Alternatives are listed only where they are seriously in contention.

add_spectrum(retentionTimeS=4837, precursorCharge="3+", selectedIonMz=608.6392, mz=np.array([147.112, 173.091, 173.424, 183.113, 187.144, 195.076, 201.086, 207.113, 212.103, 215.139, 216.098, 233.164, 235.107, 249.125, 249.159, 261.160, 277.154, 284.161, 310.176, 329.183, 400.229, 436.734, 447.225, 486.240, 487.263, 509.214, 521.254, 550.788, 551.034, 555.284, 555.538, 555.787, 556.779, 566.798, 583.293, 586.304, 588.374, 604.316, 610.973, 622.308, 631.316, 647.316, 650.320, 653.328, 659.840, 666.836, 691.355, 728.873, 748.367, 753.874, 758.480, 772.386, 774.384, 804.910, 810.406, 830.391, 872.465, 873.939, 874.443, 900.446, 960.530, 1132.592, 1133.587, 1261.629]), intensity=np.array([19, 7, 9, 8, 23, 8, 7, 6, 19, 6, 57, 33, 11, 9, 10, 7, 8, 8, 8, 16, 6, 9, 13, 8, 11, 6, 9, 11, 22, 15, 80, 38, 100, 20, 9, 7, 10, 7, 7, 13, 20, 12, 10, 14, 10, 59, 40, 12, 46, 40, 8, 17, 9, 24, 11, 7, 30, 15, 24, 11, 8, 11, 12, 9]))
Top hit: TNLYAEGDSDGIKALEK
How sure: 99%
Monoisotopic mass: 1822.8949 Da; Precursor mass error: +0.5 ppm; Share of listed intensity explained: 30%; Cleavages seen: 9 of 16; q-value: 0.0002; Order not fixed by the main ion series: T1-N2, G7-D8, S9-D10, G11-I12, K13-E16
Fragment matches: [(147.112, "y1+"), (216.098, "b2+"), (329.183, "b3+"), (566.798, "y11++"), (588.374, "y5+"), (622.308, "y12-H2O++"), (631.316, "y12++"), (666.836, "y13++"), (748.367, "y14++"), (758.480, "y7+"), (804.910, "y15++"), (830.391, "b16-H2O++"), (960.530, "y9+"), (1132.592, "y11+"), (1133.587, "y11+ iso1"), (1261.629, "y12+")]

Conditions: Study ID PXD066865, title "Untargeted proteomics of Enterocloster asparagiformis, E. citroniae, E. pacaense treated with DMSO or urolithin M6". Proteins were subjected to digestion with trypsin. Spectra from Orbitrap Fusion.